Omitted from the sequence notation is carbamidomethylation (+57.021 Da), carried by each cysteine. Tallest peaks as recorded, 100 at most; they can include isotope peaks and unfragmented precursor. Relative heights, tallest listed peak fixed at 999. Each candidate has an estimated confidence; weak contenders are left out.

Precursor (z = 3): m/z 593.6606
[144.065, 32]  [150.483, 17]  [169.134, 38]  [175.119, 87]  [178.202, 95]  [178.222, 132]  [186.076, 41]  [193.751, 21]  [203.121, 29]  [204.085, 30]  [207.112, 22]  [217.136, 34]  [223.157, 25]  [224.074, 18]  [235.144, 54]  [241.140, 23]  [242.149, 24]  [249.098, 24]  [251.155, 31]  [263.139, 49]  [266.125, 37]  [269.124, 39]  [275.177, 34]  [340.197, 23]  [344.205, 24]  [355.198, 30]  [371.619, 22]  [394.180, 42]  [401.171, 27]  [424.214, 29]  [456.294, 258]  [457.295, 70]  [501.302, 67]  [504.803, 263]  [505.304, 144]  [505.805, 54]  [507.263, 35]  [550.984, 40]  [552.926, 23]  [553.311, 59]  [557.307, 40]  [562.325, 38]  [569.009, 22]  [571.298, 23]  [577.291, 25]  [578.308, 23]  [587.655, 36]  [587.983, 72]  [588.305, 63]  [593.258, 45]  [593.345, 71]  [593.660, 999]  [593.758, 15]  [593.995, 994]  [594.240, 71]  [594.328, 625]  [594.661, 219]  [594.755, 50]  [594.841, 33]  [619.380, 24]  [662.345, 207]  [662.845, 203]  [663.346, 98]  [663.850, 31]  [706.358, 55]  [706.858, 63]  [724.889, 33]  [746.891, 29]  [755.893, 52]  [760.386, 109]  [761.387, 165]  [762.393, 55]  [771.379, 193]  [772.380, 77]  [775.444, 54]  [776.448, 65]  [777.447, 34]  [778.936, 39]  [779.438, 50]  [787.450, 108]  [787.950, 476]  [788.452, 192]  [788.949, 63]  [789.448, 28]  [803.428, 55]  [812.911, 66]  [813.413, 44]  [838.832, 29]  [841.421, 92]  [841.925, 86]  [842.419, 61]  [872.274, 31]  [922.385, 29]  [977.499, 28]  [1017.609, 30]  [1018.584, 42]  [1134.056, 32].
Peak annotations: 175.119 y1 +R, 456.294 y4 +PAL, 504.803 y9++, 771.379 b6, 662.345 b11++, 553.311 y5-H2O, 724.889 y12-NH3++, 587.655 precursor-H2O+++, 587.983 precursor-NH3+++, 593.660 precursor+++, 571.298 internal LRWD, 457.295 y4 13C, 505.304 y9++ 13C, 505.805 y9++ 13C2, 593.995 precursor+++ 13C, 594.328 precursor+++ 13C2, 594.661 precursor+++ 13C3, 662.845 b11++ 13C, 663.346 b11++ 13C2, 663.850 b11++ 13C3, 772.380 b6 13C
First choice: EALRWDAPLRDPALR
Estimated confidence: 0.90
Runners-up: none
Modified residues: none
Elemental formula: C79H127N25O22
Calculated monoisotopic mass: 1777.9588 Da
Error: +0.7 ppm
Bonds covered: 3 of 14
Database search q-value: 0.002

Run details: Taxonomy: Macaca mulatta. Experimental condition: material: depleted plasma; health: cortical injury of primary motor cortex; time: 14 days after injury (before second infusion). Digestion: trypsin. Acquisition details: instrument Orbitrap Fusion Lumos, fragmentation HCD.